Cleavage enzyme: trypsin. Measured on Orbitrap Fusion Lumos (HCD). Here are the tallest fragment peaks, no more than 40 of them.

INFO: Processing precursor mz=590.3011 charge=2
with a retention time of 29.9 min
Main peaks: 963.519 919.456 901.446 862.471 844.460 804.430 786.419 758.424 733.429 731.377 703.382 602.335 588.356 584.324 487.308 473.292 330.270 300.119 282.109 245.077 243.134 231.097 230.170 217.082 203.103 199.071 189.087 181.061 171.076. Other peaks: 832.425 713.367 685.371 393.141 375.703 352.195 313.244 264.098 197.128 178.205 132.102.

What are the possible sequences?
ESTEK[TMT6plex]DEL
Certainty: high

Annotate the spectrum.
{"132.10": "y1", "189.09": "a2", "199.07": "b2-H2O", "203.10": "int TE-CO", "217.08": "b2", "230.17": "cleaved tag", "231.10": "int TE", "243.13": "y2-H2O", "245.08": "int DE", "300.12": "b3-H2O", "473.29": "int K[TMT6plex]D", "487.31": "int EK[TMT6plex]", "584.32": "int EK[TMT6plex]D-H2O", "588.36": "int TEK[TMT6plex]", "602.34": "int EK[TMT6plex]D", "703.38": "int TEK[TMT6plex]D", "731.38": "int EK[TMT6plex]DE", "733.43": "y4", "786.42": "b5-H2O", "804.43": "b5", "844.46": "y5-H2O", "862.47": "y5", "901.45": "b6-H2O", "919.46": "b6", "963.52": "y6"}

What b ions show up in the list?
b2, b5 and b6.

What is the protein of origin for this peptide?
Endoplasmin (Hsp90b1, P08113), residues 795 to 802.